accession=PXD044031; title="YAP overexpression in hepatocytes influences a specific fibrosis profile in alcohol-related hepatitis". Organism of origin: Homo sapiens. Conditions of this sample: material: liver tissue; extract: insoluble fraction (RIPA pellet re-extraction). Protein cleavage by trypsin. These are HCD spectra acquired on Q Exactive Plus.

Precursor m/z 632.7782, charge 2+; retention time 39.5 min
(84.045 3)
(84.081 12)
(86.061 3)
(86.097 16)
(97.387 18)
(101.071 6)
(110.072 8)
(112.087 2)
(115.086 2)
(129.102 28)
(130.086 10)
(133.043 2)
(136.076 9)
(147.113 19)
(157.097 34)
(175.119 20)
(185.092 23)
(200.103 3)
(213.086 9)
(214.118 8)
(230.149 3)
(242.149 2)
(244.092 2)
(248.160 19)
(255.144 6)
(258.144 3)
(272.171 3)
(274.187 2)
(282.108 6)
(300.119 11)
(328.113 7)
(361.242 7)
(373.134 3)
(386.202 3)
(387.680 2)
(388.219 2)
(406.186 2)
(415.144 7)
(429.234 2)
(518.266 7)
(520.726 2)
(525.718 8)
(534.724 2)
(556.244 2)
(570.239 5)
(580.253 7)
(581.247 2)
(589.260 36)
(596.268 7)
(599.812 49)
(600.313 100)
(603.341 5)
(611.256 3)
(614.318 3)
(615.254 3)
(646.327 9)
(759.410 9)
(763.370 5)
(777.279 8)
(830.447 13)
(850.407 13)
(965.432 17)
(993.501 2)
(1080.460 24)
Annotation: {"y1": 147.11, "y2": 248.16, "y3": 361.24, "y5": 603.34, "y6": 763.37, "y7": 850.41, "y8": 965.43, "y9": 1080.46, "y10++": 589.26, "b2": 185.09, "b3": 300.12, "b4": 415.14, "y1-H2O": 129.10, "y1-NH3": 130.09, "y2-H2O": 230.15, "y10-H2O++": 580.25, "b3-H2O": 282.11, "a2": 157.10, "int PDD": 328.11, "Q-NH3 immonium": 84.05, "K-NH3 immonium": 84.08, "L/I immonium": 86.10, "Q immonium": 101.07, "C(cam) immonium": 133.04}
Hits: {"SPDDSC(cam)NQLTK": "99%"}
Modified residues: carbamidomethylation on C6
Molecular formula: C49H81N15O22S
Theoretical neutral mass: 1263.5401 Da
Share of listed intensity explained: 48%
Bonds covered: 9 of 10
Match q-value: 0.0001
Protein: Glycogen [starch] synthase, liver (GYS2, P54840)
Residues: 559-569
Species: Homo sapiens